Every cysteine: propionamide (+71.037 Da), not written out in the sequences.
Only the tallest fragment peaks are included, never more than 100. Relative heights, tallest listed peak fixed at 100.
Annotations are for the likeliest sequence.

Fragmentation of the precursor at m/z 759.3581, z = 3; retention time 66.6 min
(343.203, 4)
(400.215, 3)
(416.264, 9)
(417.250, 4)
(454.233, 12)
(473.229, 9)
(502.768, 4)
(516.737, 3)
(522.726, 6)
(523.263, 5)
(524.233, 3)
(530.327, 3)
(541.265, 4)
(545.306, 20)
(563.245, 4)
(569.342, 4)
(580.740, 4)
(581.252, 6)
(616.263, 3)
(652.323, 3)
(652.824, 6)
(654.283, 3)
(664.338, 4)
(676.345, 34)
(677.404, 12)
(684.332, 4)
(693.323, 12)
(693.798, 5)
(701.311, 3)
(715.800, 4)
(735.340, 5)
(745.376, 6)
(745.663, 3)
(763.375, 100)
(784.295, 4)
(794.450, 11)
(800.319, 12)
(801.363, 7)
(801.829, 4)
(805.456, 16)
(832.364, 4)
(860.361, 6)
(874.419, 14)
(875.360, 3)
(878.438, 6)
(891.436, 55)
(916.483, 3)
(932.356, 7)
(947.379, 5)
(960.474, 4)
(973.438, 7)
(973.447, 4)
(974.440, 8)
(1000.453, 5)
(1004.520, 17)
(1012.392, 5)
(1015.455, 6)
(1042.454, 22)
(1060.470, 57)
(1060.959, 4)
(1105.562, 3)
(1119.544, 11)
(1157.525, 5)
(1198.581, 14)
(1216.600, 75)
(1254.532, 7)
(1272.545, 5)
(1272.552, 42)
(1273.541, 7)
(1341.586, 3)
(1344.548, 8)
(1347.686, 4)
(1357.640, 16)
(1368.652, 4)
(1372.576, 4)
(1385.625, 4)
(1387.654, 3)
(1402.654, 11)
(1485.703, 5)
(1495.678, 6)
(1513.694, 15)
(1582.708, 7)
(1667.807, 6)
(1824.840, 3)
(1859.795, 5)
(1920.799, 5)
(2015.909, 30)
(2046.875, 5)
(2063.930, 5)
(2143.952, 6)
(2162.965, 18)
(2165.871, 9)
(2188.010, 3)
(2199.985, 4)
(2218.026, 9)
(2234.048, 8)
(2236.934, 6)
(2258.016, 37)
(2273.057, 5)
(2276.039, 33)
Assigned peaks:
* 763.375 = y6
* 1216.600 = y10
* 1060.470 = b9
* 891.436 = y7
* 1272.552 = b11
* 676.345 = y5
* 2015.909 = y17
* 1042.454 = b9-H2O
* 545.306 = y4
* 2162.965 = y18
* 1004.520 = y8
* 1357.640 = a12
* 1513.694 = b13
* 874.419 = y7-NH3
* 1198.581 = y10-H2O
* 693.323 = b12++
* 454.233 = PDLQ internal
* 1119.544 = y9
* 416.264 = y3
* 974.440 = b8 isotope
* 1582.708 = b14-H2O
* 973.438 = b8
* 1254.532 = b11-H2O
* 1495.678 = b13-H2O
* 1667.807 = y15
* 860.361 = b7
* 745.376 = y6-H2O
* 1157.525 = b10
* 1485.703 = a13
* 832.364 = a7
* 502.768 = y8++
* 1385.625 = b12
* 541.265 = PDLQS internal
* 652.323 = y11++
* 1824.840 = y16-NH3
Possible peptides:
* IFCCHGGLSPDLQSMEQIR	near certain
Elemental formula: C96H154N28O30S3
Theoretical neutral mass: 2275.0548 Da
Precursor mass error: -1.0 ppm
Intensity explained: 62%
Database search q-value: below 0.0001
Precursor neutral mass: 2275.052 Da

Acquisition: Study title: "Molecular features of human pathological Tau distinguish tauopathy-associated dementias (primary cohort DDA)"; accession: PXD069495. Sample: Homo sapiens. Sample details: material: cerebral cortex; clinical group: Alzheimer disease; extract: sarkosyl-insoluble fraction. Digestion enzyme: trypsin. Instrument of acquisition: timsTOF Pro.